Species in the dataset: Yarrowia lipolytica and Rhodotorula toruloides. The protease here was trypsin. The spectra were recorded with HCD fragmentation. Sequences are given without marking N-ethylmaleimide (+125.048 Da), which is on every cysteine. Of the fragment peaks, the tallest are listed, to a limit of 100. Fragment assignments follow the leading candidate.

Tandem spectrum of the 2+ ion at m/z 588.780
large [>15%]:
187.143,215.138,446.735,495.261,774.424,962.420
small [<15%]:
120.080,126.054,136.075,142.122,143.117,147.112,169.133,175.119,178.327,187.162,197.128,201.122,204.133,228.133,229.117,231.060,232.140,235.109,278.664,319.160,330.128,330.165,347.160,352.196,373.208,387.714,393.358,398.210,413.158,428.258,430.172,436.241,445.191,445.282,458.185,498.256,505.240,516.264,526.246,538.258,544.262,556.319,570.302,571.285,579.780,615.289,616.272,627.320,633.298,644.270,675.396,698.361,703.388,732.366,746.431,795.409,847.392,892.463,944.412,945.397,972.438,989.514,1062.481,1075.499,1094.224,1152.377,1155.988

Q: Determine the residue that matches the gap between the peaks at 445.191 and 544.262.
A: The peaks are 99.071 apart, matching valine (V) with residue mass 99.068.

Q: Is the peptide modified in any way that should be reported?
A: No, none to report.

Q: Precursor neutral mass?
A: The neutral mass is 1175.545 Da, from (m/z − 1.00728) × 2.

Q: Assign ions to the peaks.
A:
147.112: y(1)
204.133: y(2)
319.160: y(3)
505.240: y(4)
633.298: y(5)
732.366: y(6)
847.392: y(7)
962.420: y(8)
1075.499: y(9)
538.258: y(9)++
215.138: b(2)
330.165: b(3)
445.191: b(4)
544.262: b(5)
615.289: y(5)-H2O
616.272: y(5)-NH3
944.412: y(8)-H2O
945.397: y(8)-NH3
197.128: b(2)-H2O
526.246: b(5)-H2O
187.143: a(2)
516.264: a(5)
579.780: precursor-H2O++
201.122: int. LD-CO
228.133: int. VQ
229.117: int. LD
231.060: int. DD
330.128: int. DDV
430.172: int. QWD
458.185: int. DDVQ

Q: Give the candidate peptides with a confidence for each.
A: TLDDVQWDGK [high, 99%]
Apparently also in the isolation window: RASLQFAPPPAGPNSPR (3+, m/z 588.32): y(1) 175.119, b(4) 428.258, b(5) 556.319, y(5) 570.302, y(6) 627.320, y(7) 698.361, b(6) 703.388, b(7) 774.424, y(8) 795.409, y(9) 892.463, y(10) 989.514